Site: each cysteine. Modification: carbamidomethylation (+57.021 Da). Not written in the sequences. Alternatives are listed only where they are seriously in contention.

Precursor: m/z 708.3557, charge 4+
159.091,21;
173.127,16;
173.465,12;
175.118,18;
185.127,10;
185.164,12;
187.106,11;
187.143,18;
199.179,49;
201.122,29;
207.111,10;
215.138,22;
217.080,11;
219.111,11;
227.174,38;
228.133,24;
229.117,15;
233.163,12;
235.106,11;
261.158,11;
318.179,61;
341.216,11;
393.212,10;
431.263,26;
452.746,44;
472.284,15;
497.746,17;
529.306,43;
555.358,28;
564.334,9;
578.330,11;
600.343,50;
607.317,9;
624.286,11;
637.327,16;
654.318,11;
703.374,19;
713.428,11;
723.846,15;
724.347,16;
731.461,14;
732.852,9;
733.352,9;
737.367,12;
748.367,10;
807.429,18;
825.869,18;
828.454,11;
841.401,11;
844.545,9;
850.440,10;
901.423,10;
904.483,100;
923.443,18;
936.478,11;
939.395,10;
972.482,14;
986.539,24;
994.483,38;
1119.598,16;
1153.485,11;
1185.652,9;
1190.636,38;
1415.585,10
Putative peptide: HYSHVLWAPNTASVDTFPGLANAYAK (0.90)
Mods: none | Calculated mass: 2829.3875 Da | Explained intensity: 30% | Bond coverage: 8 of 25 | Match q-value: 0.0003 | Neutral mass: 2829.394 Da
Matched peaks:
159.091,21 = imm(W);
173.127,16 = n/a;
173.465,12 = n/a;
175.118,18 = n/a;
185.127,10 = n/a;
185.164,12 = n/a;
187.106,11 = n/a;
187.143,18 = n/a;
199.179,49 = n/a;
201.122,29 = y2-17;
207.111,10 = n/a;
215.138,22 = n/a;
217.080,11 = n/a;
219.111,11 = n/a;
227.174,38 = n/a;
228.133,24 = n/a;
229.117,15 = n/a;
233.163,12 = n/a;
235.106,11 = n/a;
261.158,11 = n/a;
318.179,61 = n/a;
341.216,11 = n/a;
393.212,10 = n/a;
431.263,26 = n/a;
452.746,44 = y9^2;
472.284,15 = n/a;
497.746,17 = b8^2;
529.306,43 = n/a;
555.358,28 = n/a;
564.334,9 = n/a;
578.330,11 = n/a;
600.343,50 = n/a;
607.317,9 = n/a;
624.286,11 = b5;
637.327,16 = y6;
654.318,11 = n/a;
703.374,19 = n/a;
713.428,11 = n/a;
723.846,15 = b13-18^2;
724.347,16 = b13-18^2 M+1;
731.461,14 = n/a;
732.852,9 = b13^2;
733.352,9 = b13^2 M+1;
737.367,12 = b6;
748.367,10 = n/a;
807.429,18 = y8;
825.869,18 = n/a;
828.454,11 = n/a;
841.401,11 = n/a;
844.545,9 = n/a;
850.440,10 = n/a;
901.423,10 = n/a;
904.483,100 = y9;
923.443,18 = b7;
936.478,11 = n/a;
939.395,10 = n/a;
972.482,14 = n/a;
986.539,24 = n/a;
994.483,38 = b8;
1119.598,16 = n/a;
1153.485,11 = n/a;
1185.652,9 = n/a;
1190.636,38 = n/a;
1415.585,10 = n/a

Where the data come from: Sample conditions: organism: mouse gut microbiome with Escherichia coli spike-in; material: feces peptides spiked with E. coli peptides; treatment: 13C-labeled E. coli peptide spike-in; dose: 50 atom% 13C. Digested with trypsin. MS/MS on Orbitrap Fusion, fragmentation by HCD.